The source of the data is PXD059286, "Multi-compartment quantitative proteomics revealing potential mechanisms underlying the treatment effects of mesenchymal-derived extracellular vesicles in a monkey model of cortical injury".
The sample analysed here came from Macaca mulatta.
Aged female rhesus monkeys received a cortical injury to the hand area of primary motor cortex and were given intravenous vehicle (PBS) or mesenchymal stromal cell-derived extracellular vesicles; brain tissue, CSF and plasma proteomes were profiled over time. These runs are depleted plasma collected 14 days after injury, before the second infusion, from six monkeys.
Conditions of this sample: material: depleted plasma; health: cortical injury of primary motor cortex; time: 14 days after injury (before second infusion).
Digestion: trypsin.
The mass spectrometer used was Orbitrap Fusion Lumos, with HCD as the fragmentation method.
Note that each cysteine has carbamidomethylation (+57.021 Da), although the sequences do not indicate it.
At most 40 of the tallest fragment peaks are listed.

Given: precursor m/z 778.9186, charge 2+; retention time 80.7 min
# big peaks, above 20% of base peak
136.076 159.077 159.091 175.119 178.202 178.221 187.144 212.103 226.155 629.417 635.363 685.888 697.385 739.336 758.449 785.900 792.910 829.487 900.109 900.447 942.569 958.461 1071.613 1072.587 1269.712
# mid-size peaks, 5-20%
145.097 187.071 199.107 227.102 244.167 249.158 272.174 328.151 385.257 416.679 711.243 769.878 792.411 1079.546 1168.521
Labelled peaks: y11++ at 635.363; y7 at 829.487; y11 at 1269.712; y8 at 942.569; y12++ at 685.888; y1 at 175.119; a2 at 159.077; y6 at 758.449; y9 at 1071.613; b2 at 187.071; internal PTE at 328.151
First choice: DATPTELAELVNKR 0.99
Modifications: none
Calculated mass: 1555.8206 Da
Mass error: +1.3 ppm
Cleavages seen: 7 of 13
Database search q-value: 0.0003
Protein: Vitamin D-binding protein (GC, F6WR51)
Organism: Macaca mulatta
Cleavage: one end was not made by the enzyme
Residues whose order the peaks leave open: D1-A2, P4-T5, E9-K13